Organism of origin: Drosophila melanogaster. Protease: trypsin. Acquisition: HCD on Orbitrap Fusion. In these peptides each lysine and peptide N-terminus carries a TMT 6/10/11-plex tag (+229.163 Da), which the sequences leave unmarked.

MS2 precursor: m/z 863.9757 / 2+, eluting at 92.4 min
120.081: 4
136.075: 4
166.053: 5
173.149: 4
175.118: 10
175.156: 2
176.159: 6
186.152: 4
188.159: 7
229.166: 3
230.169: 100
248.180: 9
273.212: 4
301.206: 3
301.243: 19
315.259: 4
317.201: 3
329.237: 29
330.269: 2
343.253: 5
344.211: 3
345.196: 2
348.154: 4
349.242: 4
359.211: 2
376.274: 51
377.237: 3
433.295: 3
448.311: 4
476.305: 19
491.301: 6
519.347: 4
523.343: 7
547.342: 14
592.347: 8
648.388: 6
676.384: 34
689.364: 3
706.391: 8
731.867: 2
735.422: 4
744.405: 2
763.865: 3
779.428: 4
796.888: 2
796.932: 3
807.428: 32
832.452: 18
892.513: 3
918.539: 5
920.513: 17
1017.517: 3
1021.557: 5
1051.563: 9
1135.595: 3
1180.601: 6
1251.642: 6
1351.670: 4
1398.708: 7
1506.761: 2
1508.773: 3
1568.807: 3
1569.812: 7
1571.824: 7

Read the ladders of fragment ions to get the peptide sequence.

The precursor ion (m/z 863.9757, charge 2+) has a neutral mass of 1725.937 Da.

The y series goes from the C-terminus, and its starting value is water plus a proton (19.018):
y1 376.274: +357.256 = K(+229.16)
y2 491.301: +115.027 = D
y3 592.347: +101.046 = T
y4 706.391: +114.044 = N
y? 1051.563: +345.172 = an unresolved gap
y? 1180.601: +129.038 = E
y? 1251.642: +71.041 = A
y? 1398.708: +147.066 = F
Difference between MH+ and the last y ion: 328.24 = V with the terminal +229.16

b series read N-terminus first; origin at a proton (1.007):
b1 329.237: +328.230 = V with the terminal +229.16
b2 476.305: +147.068 = F
b3 547.342: +71.037 = A
b4 676.384: +129.042 = E
b5 807.428: +131.044 = M
b6 920.513: +113.085 = L/I
b7 1021.557: +101.044 = T
b8 1135.595: +114.038 = N
b10 1351.670: +216.075 = a mass that would fit C + L/I, or D + T, or E + S
The whole peptide (MH+ - H2O) lies 357.26 above the last b ion, matching K(+229.16)

With a calculated mass of 1725.938 Da, VFAEMITNTDK is the matched peptide. The mass differences alone cannot distinguish L from I.

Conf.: 99%
Matched peaks: 230.169 -> whole tag | 376.274 -> y(1)+ | 676.384 -> b(4)+ | 807.428 -> b(5)+ | 329.237 -> b(1)+ | 301.243 -> a(1)+ | 476.305 -> b(2)+ | 920.513 -> b(6)+ | 547.342 -> b(3)+ | 1051.563 -> y(7)+ | 706.391 -> y(4)+ | 592.347 -> y(3)+ | 1398.708 -> y(10)+ | 491.301 -> y(2)+ | 1180.601 -> y(8)+ | 648.388 -> a(4)+ | 1251.642 -> y(9)+ | 1021.557 -> b(7)+ | 448.311 -> a(2)+ | 120.081 -> immonium F | 1351.670 -> b(10)+ | 348.154 -> int(FAE) | 779.428 -> a(5)+ | 519.347 -> a(3)+ | 1135.595 -> b(8)+ | 892.513 -> a(6)+ | 689.364 -> y(4)-NH3+